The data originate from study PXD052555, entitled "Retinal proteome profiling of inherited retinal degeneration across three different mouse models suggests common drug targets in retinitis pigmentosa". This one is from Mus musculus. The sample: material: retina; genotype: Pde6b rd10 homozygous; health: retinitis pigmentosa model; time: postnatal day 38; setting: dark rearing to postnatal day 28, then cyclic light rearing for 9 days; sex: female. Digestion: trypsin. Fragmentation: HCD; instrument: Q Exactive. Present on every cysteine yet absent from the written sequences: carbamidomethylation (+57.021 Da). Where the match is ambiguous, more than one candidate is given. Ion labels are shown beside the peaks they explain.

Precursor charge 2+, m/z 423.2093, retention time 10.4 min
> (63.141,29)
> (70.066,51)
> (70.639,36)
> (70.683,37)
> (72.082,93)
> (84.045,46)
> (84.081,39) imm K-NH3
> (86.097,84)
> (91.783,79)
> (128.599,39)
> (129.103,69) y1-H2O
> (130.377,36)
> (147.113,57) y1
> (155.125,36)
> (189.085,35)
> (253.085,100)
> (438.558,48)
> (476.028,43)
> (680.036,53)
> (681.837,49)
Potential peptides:
* KSSGHDSK: tentative, 60%
* anything else: tentative, 40%
Measured neutral mass: 844.404 Da